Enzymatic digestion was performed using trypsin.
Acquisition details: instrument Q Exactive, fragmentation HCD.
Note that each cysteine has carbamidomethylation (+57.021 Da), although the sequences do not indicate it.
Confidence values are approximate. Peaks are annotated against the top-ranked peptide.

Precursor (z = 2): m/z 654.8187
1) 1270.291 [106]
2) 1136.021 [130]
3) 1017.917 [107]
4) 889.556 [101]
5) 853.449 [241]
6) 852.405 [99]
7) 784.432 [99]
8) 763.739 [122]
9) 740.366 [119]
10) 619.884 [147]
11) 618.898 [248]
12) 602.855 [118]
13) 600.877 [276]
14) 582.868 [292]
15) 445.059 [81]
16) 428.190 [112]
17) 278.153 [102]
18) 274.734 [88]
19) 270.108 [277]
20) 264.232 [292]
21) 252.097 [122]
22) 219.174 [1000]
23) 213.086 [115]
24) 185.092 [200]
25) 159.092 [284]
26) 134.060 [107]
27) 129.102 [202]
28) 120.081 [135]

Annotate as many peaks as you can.
278.153 → y2
740.366 → y6
853.449 → y7
213.086 → b2
270.108 → b3
129.102 → y1-H2O
252.097 → b3-H2O
185.092 → a2
120.081 → F immonium
159.092 → W immonium

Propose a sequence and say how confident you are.
DPGWIFDTVMK - high

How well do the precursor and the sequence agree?
That is an error of +0.6 ppm, since the calculated m/z is 654.8183.